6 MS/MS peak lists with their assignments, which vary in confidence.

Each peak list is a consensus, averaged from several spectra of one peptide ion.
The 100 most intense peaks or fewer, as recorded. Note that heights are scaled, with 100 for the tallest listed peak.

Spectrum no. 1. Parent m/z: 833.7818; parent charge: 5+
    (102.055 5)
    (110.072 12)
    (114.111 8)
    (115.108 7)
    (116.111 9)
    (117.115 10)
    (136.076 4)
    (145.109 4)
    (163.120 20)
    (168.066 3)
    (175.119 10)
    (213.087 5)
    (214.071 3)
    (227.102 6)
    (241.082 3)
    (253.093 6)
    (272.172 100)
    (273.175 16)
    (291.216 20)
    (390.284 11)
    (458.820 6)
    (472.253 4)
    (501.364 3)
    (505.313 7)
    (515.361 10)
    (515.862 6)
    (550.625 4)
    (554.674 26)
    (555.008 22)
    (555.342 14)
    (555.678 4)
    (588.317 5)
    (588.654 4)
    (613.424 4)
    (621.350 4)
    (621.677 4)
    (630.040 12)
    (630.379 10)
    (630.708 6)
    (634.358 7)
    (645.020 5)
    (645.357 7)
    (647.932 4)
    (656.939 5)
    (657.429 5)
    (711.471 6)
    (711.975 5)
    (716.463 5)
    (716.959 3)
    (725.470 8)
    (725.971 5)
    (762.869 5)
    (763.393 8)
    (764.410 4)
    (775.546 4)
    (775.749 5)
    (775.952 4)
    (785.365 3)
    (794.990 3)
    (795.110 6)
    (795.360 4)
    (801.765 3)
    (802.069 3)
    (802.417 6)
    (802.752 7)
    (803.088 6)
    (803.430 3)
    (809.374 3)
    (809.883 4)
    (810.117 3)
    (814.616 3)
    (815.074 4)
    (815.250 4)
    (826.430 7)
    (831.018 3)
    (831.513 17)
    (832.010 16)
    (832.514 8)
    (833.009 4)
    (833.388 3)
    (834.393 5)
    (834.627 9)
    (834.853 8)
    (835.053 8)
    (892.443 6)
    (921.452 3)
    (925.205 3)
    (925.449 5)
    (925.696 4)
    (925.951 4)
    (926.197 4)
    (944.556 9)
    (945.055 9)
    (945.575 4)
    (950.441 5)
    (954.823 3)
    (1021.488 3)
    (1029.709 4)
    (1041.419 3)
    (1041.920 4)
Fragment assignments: y1 +R = 175.12, y2 +P = 272.17, b4^2 = 458.82, b5 +I = 1029.71, b5^2 = 515.36, b7^2 +PV = 613.42, b8^2 +S = 656.94, b9^2 +H = 725.47, b11^2 +PD = 831.51, b11^3 = 554.67, b13^2 +PE = 944.56, b13^3 = 630.04, b8-18^2 = 647.93, b9-18^2 = 716.46, PD internal = 213.09, PE internal = 227.10, HD internal = 253.09, immonium E = 102.06, immonium H = 110.07, immonium Y = 136.08, cleaved tag = 145.11, reporter = 114.11, reporter = 115.11, reporter = 116.11, reporter = 117.12, y2 13C = 273.18, b5^2 13C = 515.86, b11^3 13C = 555.01, b11^3 13C2 = 555.34, b11^3 13C3 = 555.68, b13^3 13C = 630.38, b13^3 13C2 = 630.71, b9-18^2 13C = 716.96, b9^2 13C = 725.97, b11^2 13C = 832.01, b11^2 13C2 = 832.51, b11^2 13C3 = 833.01, b13^2 13C = 945.06
Best hit: [+144.1021]-K[+144.1021]K[+144.1021]VQIPVSHPDPEPVS[+79.9663]DNEDDS[+79.9663]YDEEVHDPR
ID confidence: possible
Competing matches: [+144.1021]-K[+144.1021]K[+144.1021]VQIPVSHPDPEPVS[+79.9663]DNEDDSY[+79.9663]DEEVHDPR - unlikely; [+144.1021]-K[+144.1021]K[+144.1021]VQIPVSHPDPEPVSDNEDDS[+79.9663]Y[+79.9663]DEEVHDPR - unlikely
Too few site-determining ions to place the modification firmly.
From protein: Tight junction protein 1 (Tjp1, P39447)

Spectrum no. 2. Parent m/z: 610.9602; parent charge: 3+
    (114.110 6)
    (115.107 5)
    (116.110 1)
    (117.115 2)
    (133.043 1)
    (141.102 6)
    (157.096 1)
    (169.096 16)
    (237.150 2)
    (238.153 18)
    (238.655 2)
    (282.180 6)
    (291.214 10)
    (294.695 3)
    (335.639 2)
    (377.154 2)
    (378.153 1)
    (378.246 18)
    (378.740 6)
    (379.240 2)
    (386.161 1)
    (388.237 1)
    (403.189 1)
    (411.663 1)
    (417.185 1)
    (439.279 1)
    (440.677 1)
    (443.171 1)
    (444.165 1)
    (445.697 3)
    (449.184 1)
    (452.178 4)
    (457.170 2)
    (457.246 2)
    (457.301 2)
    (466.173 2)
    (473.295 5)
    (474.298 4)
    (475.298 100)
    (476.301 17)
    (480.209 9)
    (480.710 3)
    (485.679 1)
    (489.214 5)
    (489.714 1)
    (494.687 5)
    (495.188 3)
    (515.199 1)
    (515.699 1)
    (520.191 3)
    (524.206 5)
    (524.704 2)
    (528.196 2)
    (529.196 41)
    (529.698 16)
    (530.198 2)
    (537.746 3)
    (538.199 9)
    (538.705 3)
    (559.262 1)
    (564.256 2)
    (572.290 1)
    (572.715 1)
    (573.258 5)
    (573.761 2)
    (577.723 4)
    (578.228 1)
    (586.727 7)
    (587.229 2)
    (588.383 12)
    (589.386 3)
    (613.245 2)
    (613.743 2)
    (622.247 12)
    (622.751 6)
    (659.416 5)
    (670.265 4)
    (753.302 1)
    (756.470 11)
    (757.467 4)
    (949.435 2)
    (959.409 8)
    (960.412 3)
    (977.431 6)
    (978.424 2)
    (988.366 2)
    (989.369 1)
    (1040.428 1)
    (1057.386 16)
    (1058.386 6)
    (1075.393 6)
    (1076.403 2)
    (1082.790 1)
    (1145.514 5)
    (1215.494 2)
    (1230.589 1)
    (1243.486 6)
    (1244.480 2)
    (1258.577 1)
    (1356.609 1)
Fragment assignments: y1 +K[+144.1021] = 291.21, y2 +S = 378.25, y3 +P = 475.30, y3^2 = 238.15, y4 +L = 588.38, y4^2 = 294.70, y5 +A = 659.42, y6 +P = 756.47, y6^2 = 378.74, b2 +[+144.1021]-RS = 388.24, b4 +S[+79.9663]D = 670.27, b4^2 = 335.64, b5^2 +T = 386.16, b6^2 +C[+57.0215] = 466.17, b7 +G = 988.37, b7^2 = 494.69, b8 +S = 1075.39, b8^2 = 538.20, b9^2 +P = 586.73, b10 +A = 1243.49, b10^2 = 622.25, b4-98 = 572.29, b5-18 = 753.30, b5-18^2 = 377.15, b6-98^2 = 417.19, b6-18^2 = 457.17, b7-98^2 = 445.70, b7-18^2 = 485.68, b8-98 = 977.43, b8-18 = 1057.39, b8-98^2 = 489.21, b8-18^2 = 529.20, b9-98^2 = 537.75, b9-18^2 = 577.72, b10-98 = 1145.51, b10-98^2 = 573.26, b10-18^2 = 613.25, a10 = 1215.49, PA-28 internal = 141.10, PA internal = 169.10, PAL internal = 282.18, immonium C(cam) = 133.04, reporter = 114.11, reporter = 115.11, reporter = 116.11, reporter = 117.12, y3^2 13C = 238.66, y6^2 13C = 379.24, y3 13C = 476.30, b8-98^2 13C = 489.71, b7^2 13C = 495.19, b8-18^2 13C = 529.70, b8-18^2 13C2 = 530.20, b8^2 13C = 538.71, b10-98^2 13C = 573.76, b9-18^2 13C = 578.23, b9^2 13C = 587.23, y4 13C = 589.39, b10-18^2 13C = 613.74, b10^2 13C = 622.75, y6 13C = 757.47, b8-98 13C = 978.42, b7 13C = 989.37, b8-18 13C = 1058.39, b8 13C = 1076.40, b10 13C = 1244.48
Best hit: [+144.1021]-RSS[+79.9663]DTC[+57.0215]GSPALPSK[+144.1021]
ID confidence: likely
Competing matches: [+144.1021]-RS[+79.9663]SDTC[+57.0215]GSPALPSK[+144.1021] - unlikely
Too few site-determining ions to place the modification firmly.
From protein: Amyloid beta A4 precursor protein-binding family B member 1-interacting protein (Apbb1ip, Q8R5A3)

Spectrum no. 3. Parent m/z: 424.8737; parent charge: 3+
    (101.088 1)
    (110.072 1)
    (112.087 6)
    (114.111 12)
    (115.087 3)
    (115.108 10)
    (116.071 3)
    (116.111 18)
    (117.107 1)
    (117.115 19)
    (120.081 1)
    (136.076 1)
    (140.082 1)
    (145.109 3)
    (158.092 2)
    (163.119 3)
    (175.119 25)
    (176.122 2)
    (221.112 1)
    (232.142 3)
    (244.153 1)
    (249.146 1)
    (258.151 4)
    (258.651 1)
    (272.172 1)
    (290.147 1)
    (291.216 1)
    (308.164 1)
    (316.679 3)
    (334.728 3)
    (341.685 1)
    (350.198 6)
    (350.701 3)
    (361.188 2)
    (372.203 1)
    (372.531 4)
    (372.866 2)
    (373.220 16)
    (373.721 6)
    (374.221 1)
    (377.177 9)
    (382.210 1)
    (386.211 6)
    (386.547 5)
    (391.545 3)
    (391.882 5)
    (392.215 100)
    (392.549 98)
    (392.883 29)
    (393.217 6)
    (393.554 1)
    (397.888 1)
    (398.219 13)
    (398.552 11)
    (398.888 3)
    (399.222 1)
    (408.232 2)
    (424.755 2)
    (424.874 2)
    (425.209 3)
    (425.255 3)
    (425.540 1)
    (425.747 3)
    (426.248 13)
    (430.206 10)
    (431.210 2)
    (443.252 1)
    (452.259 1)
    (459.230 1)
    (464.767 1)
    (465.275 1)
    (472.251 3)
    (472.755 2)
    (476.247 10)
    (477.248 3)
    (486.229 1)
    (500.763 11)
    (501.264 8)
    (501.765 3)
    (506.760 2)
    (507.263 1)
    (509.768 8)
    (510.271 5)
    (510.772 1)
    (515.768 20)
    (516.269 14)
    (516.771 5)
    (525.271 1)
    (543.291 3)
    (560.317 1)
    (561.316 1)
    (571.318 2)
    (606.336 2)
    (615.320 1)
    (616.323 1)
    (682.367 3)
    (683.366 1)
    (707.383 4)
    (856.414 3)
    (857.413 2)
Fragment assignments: y1 +R = 175.12, y2 +D = 290.15, y3 +S = 377.18, y4 +V = 476.25, y5^2 +R = 316.68, y6^2 +L = 373.22, y6^3 = 249.15, b1 +[+144.1021]-S = 232.14, b2 +E = 361.19, y1-17 = 158.09, y5-17 = 615.32, y5-17^2 = 308.16, y8-98^2 = 472.25, b3-98 = 430.21, b4-98 = 543.29, b5-98^2 = 350.20, b7-98^2 = 443.25, b8-98^2 = 500.76, precursor-98^3 = 392.22, precursor^3 = 424.87, immonium R-17 = 112.09, cleaved tag = 145.11, reporter = 114.11, reporter = 115.11, reporter = 116.11, reporter = 117.11, reporter = 117.12, y1 13C = 176.12, b5-98^2 13C = 350.70, y6^2 13C = 373.72, y6^2 13C2 = 374.22, precursor-98^3 13C = 392.55, precursor-98^3 13C2 = 392.88, precursor-98^3 13C3 = 393.22, precursor^3 13C = 425.21, precursor^3 13C2 = 425.54, b3-98 13C = 431.21, y8-98^2 13C = 472.76, y4 13C = 477.25, b8-98^2 13C = 501.26, b8-98^2 13C2 = 501.77, y5-17 13C = 616.32
Best hit: [+144.1021]-SES[+79.9663]LRVSDR
ID confidence: confident
Competing matches: none found
Formula: C45[13C]3H86N16[15N]O21P; Explained intensity: 71%; Backbone bonds with an ion: 8 of 8

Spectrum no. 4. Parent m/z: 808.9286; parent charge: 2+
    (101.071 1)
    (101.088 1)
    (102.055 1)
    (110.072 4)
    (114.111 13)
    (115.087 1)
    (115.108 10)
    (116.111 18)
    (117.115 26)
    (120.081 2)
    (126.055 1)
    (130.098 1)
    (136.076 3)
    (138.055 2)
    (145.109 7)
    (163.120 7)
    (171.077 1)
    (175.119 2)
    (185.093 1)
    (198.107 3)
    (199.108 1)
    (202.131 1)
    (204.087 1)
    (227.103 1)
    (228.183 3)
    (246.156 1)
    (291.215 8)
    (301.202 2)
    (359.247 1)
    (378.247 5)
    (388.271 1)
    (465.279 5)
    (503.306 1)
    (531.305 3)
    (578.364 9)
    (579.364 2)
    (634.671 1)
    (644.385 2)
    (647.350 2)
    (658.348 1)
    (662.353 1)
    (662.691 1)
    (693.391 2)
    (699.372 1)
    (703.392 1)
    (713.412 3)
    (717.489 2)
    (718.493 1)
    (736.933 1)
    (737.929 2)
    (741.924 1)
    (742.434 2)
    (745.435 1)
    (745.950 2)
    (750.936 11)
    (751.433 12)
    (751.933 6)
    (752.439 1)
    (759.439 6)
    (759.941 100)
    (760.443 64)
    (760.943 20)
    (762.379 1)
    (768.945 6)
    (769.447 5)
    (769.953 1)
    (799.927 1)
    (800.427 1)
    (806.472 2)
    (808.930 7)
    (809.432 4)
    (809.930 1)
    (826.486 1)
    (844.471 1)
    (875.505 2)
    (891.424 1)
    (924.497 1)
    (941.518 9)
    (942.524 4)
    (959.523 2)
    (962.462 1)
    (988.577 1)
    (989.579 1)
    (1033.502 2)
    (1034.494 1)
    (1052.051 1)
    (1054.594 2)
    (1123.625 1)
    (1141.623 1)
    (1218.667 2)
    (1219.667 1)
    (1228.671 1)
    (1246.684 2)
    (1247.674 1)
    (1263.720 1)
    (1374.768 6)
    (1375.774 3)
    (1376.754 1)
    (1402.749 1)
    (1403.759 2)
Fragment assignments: y1 +K[+144.1021] = 291.22, y2 +S = 378.25, y3 +S = 465.28, y4 +I = 578.36, y5 +D = 693.39, y6 +I = 806.47, b3 +[+144.1021]-RTE = 531.31, b4 +I = 644.39, y7-98 = 875.51, y8-98 = 988.58, y10-98 = 1218.67, b5-98 = 713.41, b6-98 = 826.49, b7-98 = 941.52, b8-98 = 1054.59, b10-98 = 1228.67, a3 = 503.31, precursor-98^2 = 759.94, precursor-18^2 = 799.93, precursor^2 = 808.93, immonium E = 102.06, cleaved tag = 145.11, reporter = 114.11, reporter = 115.11, reporter = 116.11, reporter = 117.12, y4 13C = 579.36, precursor-98^2 13C = 760.44, precursor-98^2 13C2 = 760.94, precursor-18^2 13C = 800.43, precursor^2 13C = 809.43, precursor^2 13C2 = 809.93, b7-98 13C = 942.52, y8-98 13C = 989.58, y10-98 13C = 1219.67
Best hit: [+144.1021]-RTEIS[+79.9663]IDISSK[+144.1021]
ID confidence: confident
Competing matches: none found
Formula: C60[13C]6H118N17[15N]2O25P; Explained intensity: 71%; Backbone bonds with an ion: 8 of 10; From protein: Septin-9 (Septin9, Q80UG5)

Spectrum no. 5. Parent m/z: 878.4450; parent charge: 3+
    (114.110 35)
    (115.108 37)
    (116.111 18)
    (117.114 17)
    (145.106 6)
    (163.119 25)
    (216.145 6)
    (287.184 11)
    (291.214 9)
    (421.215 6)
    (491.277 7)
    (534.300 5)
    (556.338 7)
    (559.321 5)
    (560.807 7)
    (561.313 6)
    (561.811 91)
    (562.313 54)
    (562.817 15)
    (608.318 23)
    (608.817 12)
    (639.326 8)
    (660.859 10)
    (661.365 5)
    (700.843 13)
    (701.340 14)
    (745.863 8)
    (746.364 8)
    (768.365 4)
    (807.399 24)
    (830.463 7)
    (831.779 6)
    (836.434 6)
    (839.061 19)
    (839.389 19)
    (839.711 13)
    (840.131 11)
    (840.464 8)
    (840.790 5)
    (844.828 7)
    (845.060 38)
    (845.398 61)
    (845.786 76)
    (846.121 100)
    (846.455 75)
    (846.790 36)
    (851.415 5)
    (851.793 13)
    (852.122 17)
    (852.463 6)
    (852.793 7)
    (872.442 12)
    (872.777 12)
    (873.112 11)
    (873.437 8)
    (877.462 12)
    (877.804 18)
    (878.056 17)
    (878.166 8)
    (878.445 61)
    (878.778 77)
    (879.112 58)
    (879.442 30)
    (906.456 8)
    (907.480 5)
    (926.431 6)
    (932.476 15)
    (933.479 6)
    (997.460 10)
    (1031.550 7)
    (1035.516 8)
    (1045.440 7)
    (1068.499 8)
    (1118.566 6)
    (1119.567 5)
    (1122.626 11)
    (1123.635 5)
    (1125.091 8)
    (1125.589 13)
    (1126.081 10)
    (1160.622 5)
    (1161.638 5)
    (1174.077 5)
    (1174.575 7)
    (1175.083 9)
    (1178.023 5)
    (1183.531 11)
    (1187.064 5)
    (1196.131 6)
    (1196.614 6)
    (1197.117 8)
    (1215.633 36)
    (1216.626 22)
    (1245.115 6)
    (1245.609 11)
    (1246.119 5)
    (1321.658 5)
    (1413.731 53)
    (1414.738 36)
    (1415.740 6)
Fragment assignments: y5 = 559.32, y9 = 932.48, y10 +V = 1031.55, y11 +S = 1118.57, y12 +P = 1215.63, y12^2 = 608.32, y14 +PT = 1413.73, y22^2 = 1174.08, b1 +[+144.1021]-A = 216.15, b2 +A = 287.18, b15^2 = 851.42, y20-17^2 = 1068.50, y22-98^2 = 1125.09, y23-98^2 = 1160.62, b10-98 = 1122.63, b10-98^2 = 561.81, b12-98^2 = 660.86, b12-18^2 = 700.84, b12-17^2 = 701.34, precursor-98^3 = 845.79, precursor-18^3 = 872.44, precursor^3 = 878.45, cleaved tag = 145.11, reporter = 114.11, reporter = 115.11, reporter = 116.11, reporter = 117.11, b10-98^2 13C = 562.31, b10-98^2 13C2 = 562.82, y12^2 13C = 608.82, b12-98^2 13C = 661.37, precursor-98^3 13C = 846.12, precursor-98^3 13C2 = 846.46, precursor-98^3 13C3 = 846.79, precursor-18^3 13C = 872.78, precursor-18^3 13C2 = 873.11, precursor-18^3 13C3 = 873.44, precursor^3 13C = 878.78, precursor^3 13C2 = 879.11, precursor^3 13C3 = 879.44, y9 13C = 933.48, y11 13C = 1119.57, b10-98 13C = 1123.64, y22-98^2 13C = 1125.59, y22-98^2 13C2 = 1126.08, y22^2 13C = 1174.58, y22^2 13C2 = 1175.08, y12 13C = 1216.63, y14 13C = 1414.74, y14 13C2 = 1415.74
Best hit: [+144.1021]-AAPPRPGTFT[+79.9663]PTPSVSSQALSSPR
ID confidence: probable
Competing matches: [+144.1021]-AAPPRPGT[+79.9663]FTPTPSVSSQALSSPR - unlikely
Too few site-determining ions to place the modification firmly.
Formula: C109[13C]3H182N32[15N]O38P; Explained intensity: 69%; Backbone bonds with an ion: 8 of 23; From protein: Endothelial cell-selective adhesion molecule (Esam, Q925F2)

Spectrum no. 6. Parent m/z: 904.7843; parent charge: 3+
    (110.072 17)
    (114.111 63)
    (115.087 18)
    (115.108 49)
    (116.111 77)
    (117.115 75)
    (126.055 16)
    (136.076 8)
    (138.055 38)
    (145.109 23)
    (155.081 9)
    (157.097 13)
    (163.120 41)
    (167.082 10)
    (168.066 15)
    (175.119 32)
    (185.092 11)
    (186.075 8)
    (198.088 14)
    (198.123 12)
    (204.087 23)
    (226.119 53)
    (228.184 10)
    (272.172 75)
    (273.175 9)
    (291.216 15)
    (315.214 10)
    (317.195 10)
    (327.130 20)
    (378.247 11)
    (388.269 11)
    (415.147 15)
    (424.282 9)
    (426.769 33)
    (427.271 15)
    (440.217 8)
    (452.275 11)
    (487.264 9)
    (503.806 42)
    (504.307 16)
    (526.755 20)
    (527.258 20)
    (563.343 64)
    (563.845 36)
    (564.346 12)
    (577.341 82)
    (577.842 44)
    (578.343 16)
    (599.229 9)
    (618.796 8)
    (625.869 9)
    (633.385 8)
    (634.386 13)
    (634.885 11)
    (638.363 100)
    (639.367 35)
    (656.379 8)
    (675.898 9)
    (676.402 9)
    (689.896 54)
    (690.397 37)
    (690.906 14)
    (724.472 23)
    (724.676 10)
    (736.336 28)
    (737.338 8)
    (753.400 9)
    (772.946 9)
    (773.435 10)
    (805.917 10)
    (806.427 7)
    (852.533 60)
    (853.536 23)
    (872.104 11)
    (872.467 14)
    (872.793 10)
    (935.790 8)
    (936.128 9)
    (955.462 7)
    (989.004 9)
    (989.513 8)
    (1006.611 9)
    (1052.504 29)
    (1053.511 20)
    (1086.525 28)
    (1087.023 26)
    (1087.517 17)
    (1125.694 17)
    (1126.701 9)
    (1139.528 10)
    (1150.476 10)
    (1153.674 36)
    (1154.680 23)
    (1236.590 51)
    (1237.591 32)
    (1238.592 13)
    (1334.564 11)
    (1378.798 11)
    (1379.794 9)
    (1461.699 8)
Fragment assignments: y1 +R = 175.12, y2 +P = 272.17, y6 = 736.34, y10 = 1150.48, y12 +PS = 1334.56, b2 +[+144.1021]-GL = 315.21, b3 +H = 452.28, b4 +K[+144.1021] = 724.47, b5 +Q = 852.53, b5^2 = 426.77, b7 +PG = 1006.61, b7^2 = 503.81, b8 +F = 1153.67, b8^2 = 577.34, b9^2 +P = 625.87, b10^2 +Q = 689.90, b16^2 = 989.00, y6-98 = 638.36, y10-98 = 1052.50, y10-98^2 = 526.76, y11-98 = 1139.53, y12-98 = 1236.59, y12-98^2 = 618.80, y14-98 = 1461.70, a3 = 424.28, PG internal = 155.08, PS-28 internal = 157.10, PS-18 internal = 167.08, PS internal = 185.09, QP-28 internal = 198.12, QP internal = 226.12, PSDD internal = 415.15, PGFPQ internal = 527.26, PSPSDD internal = 599.23, immonium H = 110.07, cleaved tag = 145.11, reporter = 114.11, reporter = 115.11, reporter = 116.11, reporter = 117.12, y2 13C = 273.18, b5^2 13C = 427.27, b7^2 13C = 504.31, b8^2 13C = 577.84, b8^2 13C2 = 578.34, y6-98 13C = 639.37, b10^2 13C = 690.40, b10^2 13C2 = 690.91, y6 13C = 737.34, b5 13C = 853.54, b16^2 13C = 989.51, y10-98 13C = 1053.51, b8 13C = 1154.68, y12-98 13C = 1237.59, y12-98 13C2 = 1238.59
Best hit: [+144.1021]-GLHK[+144.1021]QPGFPQPSPSDDPSLS[+79.9663]PR
ID confidence: probable
Competing matches: [+144.1021]-GLHK[+144.1021]QPGFPQPSPSDDPS[+79.9663]LSPR - unlikely
Too few site-determining ions to place the modification firmly.
Formula: C111[13C]6H183N32[15N]2O38P; Explained intensity: 70%; Backbone bonds with an ion: 12 of 21; From protein: Protein phosphatase 1 regulatory subunit 14A (Ppp1r14a, Q91VC7)

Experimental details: Biological source: Mus musculus. How were the ions fragmented? By HCD.